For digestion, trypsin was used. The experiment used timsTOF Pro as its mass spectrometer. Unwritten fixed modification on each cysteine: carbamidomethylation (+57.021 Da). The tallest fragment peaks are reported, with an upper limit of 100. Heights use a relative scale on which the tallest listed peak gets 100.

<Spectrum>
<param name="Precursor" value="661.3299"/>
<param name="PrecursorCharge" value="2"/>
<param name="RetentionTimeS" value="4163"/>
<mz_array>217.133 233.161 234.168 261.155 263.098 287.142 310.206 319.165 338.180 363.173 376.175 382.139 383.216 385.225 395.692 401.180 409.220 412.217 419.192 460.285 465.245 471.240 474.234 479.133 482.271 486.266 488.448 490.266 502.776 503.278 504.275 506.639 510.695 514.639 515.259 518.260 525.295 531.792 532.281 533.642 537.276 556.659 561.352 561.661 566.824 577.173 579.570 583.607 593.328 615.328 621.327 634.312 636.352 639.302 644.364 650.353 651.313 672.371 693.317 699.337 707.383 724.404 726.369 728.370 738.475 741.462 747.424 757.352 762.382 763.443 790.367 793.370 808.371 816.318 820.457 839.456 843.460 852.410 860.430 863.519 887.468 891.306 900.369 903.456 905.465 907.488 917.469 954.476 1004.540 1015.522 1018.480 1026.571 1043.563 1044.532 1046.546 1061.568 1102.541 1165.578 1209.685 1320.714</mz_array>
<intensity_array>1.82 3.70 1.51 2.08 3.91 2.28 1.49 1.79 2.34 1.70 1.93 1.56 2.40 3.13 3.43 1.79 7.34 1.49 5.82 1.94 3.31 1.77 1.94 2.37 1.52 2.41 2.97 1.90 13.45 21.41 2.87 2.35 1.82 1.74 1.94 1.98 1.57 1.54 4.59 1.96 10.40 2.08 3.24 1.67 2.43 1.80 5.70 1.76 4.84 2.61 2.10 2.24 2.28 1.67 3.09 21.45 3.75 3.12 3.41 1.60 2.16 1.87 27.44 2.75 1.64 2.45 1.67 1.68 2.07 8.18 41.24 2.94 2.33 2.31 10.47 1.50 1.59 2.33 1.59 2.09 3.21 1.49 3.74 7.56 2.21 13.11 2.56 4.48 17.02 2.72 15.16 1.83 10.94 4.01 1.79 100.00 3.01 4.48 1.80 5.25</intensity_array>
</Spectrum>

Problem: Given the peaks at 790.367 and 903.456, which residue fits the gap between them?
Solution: The difference is 113.089, which corresponds to leucine or isoleucine (L/I), residue mass 113.084.

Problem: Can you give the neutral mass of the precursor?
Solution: A neutral mass of 1320.645 Da follows from (m/z − 1.00728) × 2.

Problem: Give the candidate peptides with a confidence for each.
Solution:
1. GVFDLPEIM[+15.9949]ER, 0.98

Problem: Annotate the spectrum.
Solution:
790.367: y6
1018.480: b9
903.456: y7
419.192: b4
532.281: b5
1165.578: y9
395.692: y6++
693.317: y5
401.180: b4-H2O
839.456: y7-CH4SO

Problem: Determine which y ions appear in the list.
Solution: y5, y6, y7 and y9.

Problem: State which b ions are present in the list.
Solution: b4, b5 and b9.